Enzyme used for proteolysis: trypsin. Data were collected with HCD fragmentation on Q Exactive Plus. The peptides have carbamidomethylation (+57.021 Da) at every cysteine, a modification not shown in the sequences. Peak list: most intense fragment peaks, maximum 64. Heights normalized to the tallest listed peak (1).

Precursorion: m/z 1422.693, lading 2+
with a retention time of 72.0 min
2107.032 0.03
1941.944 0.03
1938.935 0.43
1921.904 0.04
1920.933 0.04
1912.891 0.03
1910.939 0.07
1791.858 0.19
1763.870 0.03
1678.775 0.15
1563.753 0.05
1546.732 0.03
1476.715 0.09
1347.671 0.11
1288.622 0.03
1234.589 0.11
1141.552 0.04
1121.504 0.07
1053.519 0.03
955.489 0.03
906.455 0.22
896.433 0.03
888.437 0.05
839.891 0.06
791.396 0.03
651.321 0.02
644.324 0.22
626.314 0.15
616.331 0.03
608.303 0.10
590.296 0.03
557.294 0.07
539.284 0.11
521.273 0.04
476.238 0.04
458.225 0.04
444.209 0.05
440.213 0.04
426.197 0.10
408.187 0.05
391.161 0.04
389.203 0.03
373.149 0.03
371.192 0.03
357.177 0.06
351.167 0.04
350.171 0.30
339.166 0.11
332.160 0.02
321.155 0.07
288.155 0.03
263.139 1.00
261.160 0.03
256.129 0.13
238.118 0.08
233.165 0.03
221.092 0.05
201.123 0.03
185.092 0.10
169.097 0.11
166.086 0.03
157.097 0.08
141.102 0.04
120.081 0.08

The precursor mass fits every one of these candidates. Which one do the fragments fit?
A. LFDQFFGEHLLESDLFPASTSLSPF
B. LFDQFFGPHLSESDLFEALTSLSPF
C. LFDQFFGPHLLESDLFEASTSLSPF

A = LFDQFFGEHLLESDLFPASTSLSPF. Series b and y, matched ions: 17 for A, 5 for B and 6 for C.

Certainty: firm
Marked peaks: 166.09 (y1); 263.14 (y2); 350.17 (y3); 906.46 (y9); 1053.52 (y10); 261.16 (b2); 1121.50 (b9); 1234.59 (b10); 1347.67 (b11); 1476.72 (b12); 1563.75 (b13); 1678.78 (b14); 839.89 (b14^2+); 1791.86 (b15); 896.43 (b15^2+); 1938.94 (b16); 2107.03 (b18); 332.16 (y3-H2O); 791.40 (y8-H2O); 1546.73 (b13-NH3); 1921.90 (b16-NH3); 233.17 (a2); 1763.87 (a15); 1910.94 (a16); 141.10 (int(PA-CO)); 157.10 (int(SP-CO)); 169.10 (int(PA)); 185.09 (int(SP)); 201.12 (int(SL)); 238.12 (int(PAS-H2O)); 256.13 (int(PAS)); 288.16 (int(SLS)); 357.18 (int(PAST)); 389.20 (int(STSL)); 391.16 (int(FDQ)); 444.21 (int(PASTS)); 557.29 (int(PASTSL)); 120.08 (imm. F)